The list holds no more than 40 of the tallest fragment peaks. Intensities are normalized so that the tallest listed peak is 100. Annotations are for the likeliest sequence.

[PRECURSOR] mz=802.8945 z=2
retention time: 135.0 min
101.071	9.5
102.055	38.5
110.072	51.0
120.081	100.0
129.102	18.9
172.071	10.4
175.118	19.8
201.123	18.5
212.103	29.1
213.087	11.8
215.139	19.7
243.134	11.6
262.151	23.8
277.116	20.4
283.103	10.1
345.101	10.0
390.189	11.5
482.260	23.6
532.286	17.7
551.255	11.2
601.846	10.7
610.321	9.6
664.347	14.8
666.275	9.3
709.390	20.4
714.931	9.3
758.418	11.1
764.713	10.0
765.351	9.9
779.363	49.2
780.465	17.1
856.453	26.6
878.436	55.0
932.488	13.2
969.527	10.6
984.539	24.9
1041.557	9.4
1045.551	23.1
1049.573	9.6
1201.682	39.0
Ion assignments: 482.260 (y4) | 610.321 (y5) | 709.390 (y6) | 856.453 (y7) | 969.527 (y8) | 129.102 (y1-H2O) | 213.087 (b2-H2O) | 102.055 (a1) | 101.071 (imm(Q)) | 120.081 (imm(F))
Possible peptides:
1. ETFEELFVQTFSK | 90%
Molecular formula: C75H109N15O24
Precursor error: -1.6 ppm
Share of listed intensity explained: 32%
Bond coverage: 5 of 12
Species: Mus musculus
Precursor neutral mass: 1603.774 Da

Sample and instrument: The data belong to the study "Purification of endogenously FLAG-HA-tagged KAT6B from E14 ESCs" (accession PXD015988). This one is from Mus musculus. Conditions of this sample: strain: E14 embryonic stem cells; material: nuclear extract; genotype: endogenous N-terminal FLAG-HA-tagged Kat6b; treatment: FLAG affinity purification, bait KAT6B; extract: anti-FLAG pull-down eluate, in-gel trypsin digest. Cleavage enzyme: trypsin. Peptides were fragmented with HCD and the spectra were recorded on Orbitrap Fusion Lumos.